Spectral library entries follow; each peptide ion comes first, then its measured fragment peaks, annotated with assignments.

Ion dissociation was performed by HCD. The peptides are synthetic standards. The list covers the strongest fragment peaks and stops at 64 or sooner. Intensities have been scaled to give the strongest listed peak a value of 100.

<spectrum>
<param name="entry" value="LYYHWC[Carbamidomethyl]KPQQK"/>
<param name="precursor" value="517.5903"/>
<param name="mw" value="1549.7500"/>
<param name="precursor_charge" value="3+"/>
<m_z>974.494 923.393 789.389 788.399 775.335 764.381 763.386 719.340 711.837 710.835 710.333 702.823 637.808 629.302 628.799 628.376 577.276 556.276 549.282 526.243 511.918 511.586 508.769 508.278 505.913 502.923 500.284 487.748 487.587 487.266 479.896 461.746 446.744 446.245 443.724 425.541 394.706 301.130 277.155 250.644 249.160 245.113 147.113 136.076 129.102</m_z>
<y>2 2 5 4 2 2 2 46 4 2 1 2 100 2 2 1 2 15 1 5 8 4 1 3 2 1 10 8 2 2 5 2 8 2 1 5 2 3 14 2 31 5 2 7 6</y>
<ann>"y7" "b6" "" "y6" "" "" "" "y10++" "" "y10-NH3++" "" "b10++" "y9++" "y9-NH3++" "" "y5" "b4" "y8++" "a4" "b7++" "parent-NH3+++" "parent-H2O+++" "" "" "" "" "y4" "y7++" "" "" "y10+++" "" "" "" "" "y9+++" "y6++" "int YH" "b2" "y4++" "a2" "" "y1" "imm Y" "y1-H2O"</ann>
</spectrum>
ID confidence: confident

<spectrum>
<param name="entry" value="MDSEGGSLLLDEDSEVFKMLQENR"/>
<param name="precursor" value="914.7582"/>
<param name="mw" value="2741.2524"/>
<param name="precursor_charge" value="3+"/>
<m_z>1739.787 1624.751 1381.690 1380.707 1306.113 1297.607 1248.598 1240.586 1239.596 1205.081 1196.075 1164.614 1140.562 1131.558 1112.051 1083.539 1065.550 1060.555 1040.025 983.482 926.940 918.485 908.747 906.457 902.460 890.394 872.385 870.398 826.729 812.885 790.388 777.307 759.293 748.864 748.364 690.850 664.224 659.347 646.214 626.314 546.263 513.229 463.150 445.138 435.154 428.250 418.204 417.144 334.106 332.109 316.096 314.098 289.162 274.103 247.074 219.080 217.082 201.069 199.071 189.087 175.119 174.058 129.102 104.053</m_z>
<y>5 5 5 7 22 6 37 7 6 22 8 6 100 10 32 31 18 4 53 80 87 11 9 4 4 6 5 62 6 18 18 8 9 6 6 11 6 14 7 6 10 5 13 15 6 4 5 7 23 5 11 5 10 7 48 14 14 9 5 4 5 5 5 11</y>
<ann>"y14" "y13" "" "" "y23++" "y23-NH3++" "y22++" "" "y22-H2O++" "y21++" "y21-H2O++" "y9" "y20++" "y20-H2O++" "y19++" "y18++" "y8" "" "y17++" "y16++" "y15++" "y7" "parent-H2O+++" "" "" "b9" "b9-H2O" "y14++" "" "y13++" "y6" "b8" "b8-H2O" "y12++ isotope" "y12++" "y11++" "b7" "y5" "b7-H2O" "" "y4" "" "b4" "b4-H2O" "a4" "" "y3" "" "b3" "int DSE" "b3-H2O" "int DSE-H2O" "y2" "int SEG" "b2" "a2" "int SE" "" "int SE-H2O" "int SE-CO" "y1" "" "" "imm M"</ann>
</spectrum>
ID confidence: confident